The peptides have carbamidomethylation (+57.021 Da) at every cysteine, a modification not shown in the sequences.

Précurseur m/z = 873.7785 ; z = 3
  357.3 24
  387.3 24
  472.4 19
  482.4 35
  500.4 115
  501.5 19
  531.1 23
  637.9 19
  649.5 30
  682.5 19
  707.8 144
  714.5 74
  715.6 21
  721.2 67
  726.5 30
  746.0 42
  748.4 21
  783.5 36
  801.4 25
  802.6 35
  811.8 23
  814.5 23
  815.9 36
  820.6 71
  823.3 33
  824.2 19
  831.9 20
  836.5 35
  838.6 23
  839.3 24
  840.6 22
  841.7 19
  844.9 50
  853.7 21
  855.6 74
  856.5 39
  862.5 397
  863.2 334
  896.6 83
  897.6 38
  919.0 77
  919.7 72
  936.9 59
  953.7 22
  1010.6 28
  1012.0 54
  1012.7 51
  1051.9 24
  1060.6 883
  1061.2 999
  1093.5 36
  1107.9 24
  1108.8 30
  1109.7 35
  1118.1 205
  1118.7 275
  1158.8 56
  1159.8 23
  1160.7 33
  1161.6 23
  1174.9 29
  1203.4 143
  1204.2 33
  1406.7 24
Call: LTGLDPWLPADTTVRPGDTGAYFR (90%)
Modifications: none; Molecular formula: C119H179N31O36; Precursor mass error: +0.3 ppm; Explained intensity: 44%; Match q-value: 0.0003; Order not shown by the fragments: L1-T2, P6-W7, P9-D11, T12-D18, T19-R24
Ion assignments: 1060.6 y19(2+); 862.5 y16(2+); 1118.1 y20(2+); 707.8 y19(3+); 1203.4 y22(2+); 500.4 b5; 896.6 b8; 919.0 y17(2+); 714.5 y6; 721.2 y13(2+); 897.6 b8+i; 783.5 b7; 482.4 b5-H2O; 1174.9 y21(2+); 953.7 b18(2+); 715.6 y6+i; 501.5 b5+i

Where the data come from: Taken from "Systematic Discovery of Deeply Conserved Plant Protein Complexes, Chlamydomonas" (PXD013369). The sample originates from Chlamydomonas reinhardtii. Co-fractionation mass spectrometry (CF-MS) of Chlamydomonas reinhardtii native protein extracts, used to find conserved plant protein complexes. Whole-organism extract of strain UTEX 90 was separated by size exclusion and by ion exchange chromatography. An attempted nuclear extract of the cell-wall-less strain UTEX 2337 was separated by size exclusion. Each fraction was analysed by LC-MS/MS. Sample conditions: run type: fraction series; material: whole cells; fraction: 50. Cleavage enzyme: trypsin. Ion dissociation was performed by CID. Low-resolution MS/MS; allow 0.5 m/z on fragment masses.